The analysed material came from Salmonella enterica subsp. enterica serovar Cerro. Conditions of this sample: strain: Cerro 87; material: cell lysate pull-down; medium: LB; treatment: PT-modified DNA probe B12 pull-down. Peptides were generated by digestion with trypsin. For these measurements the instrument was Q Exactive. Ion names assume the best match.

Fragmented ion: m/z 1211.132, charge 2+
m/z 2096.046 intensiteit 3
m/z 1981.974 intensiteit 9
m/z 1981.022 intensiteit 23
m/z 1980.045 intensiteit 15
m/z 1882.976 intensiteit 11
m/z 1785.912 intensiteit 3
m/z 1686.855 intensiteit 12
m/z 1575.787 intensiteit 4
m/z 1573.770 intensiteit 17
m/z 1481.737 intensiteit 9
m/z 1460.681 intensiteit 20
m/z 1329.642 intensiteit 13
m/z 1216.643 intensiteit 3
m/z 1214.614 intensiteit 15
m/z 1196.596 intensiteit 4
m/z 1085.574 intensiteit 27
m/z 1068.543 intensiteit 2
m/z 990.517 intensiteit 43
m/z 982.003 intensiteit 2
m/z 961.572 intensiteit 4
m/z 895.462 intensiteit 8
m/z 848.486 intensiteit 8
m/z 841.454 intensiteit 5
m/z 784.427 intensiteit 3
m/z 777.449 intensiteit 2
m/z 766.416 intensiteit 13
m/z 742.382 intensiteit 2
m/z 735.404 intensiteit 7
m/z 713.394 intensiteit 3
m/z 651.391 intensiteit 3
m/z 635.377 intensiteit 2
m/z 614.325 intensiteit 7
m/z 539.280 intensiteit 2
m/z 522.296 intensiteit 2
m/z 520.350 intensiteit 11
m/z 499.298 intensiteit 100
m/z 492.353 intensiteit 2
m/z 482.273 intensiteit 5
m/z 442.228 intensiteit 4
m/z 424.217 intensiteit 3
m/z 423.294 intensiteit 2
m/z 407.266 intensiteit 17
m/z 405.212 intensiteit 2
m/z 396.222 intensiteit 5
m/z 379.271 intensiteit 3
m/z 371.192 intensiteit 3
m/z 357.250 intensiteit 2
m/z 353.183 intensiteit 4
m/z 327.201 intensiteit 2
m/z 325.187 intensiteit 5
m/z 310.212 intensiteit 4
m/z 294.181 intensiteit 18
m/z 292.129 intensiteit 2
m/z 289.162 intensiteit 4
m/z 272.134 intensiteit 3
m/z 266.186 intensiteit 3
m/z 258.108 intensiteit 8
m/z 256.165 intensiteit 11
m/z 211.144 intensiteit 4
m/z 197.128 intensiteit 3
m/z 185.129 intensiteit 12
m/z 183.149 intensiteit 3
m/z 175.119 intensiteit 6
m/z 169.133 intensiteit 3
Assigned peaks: 175.119 y1+, 289.162 y2+, 499.298 y4+, 614.325 y5+, 713.394 y6+, 784.427 y7+, 841.454 y8+, 1085.574 y10+, 1214.614 y11+, 1329.642 y12+, 1460.681 y13+, 1573.770 y14+, 1686.855 y15+, 1785.912 y16+, 1882.976 y17+, 990.517 y18++, 185.129 b2+, 256.165 b3+, 327.201 b4+, 442.228 b5+, 539.280 b6+, 735.404 b8+, 848.486 b9+, 961.572 b10+, 272.134 y2-NH3+, 482.273 y4-NH3+, 766.416 y7-H2O+, 1068.543 y10-NH3+, 1196.596 y11-H2O+, 982.003 y18-NH3++, 424.217 b5-H2O+, 169.133 int(PV-CO), 183.149 int(PI-CO), 197.128 int(PV), 211.144 int(PI), 258.108 int(AAD), 294.181 int(PPV), 310.212 int(PVL), 325.187 int(PIN), 371.192 int(LAAD), 407.266 int(PPVL), 423.294 int(PVLL), 520.350 int(PPVLL), 651.391 int(PPVLLM)
Best match: ALAADPPVLLMDEPFGAVDPINR [99%]
Monoisotopic mass: 2420.2410 Da; Bonds covered: 19 of 22; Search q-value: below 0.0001; Measured neutral mass: 2420.249 Da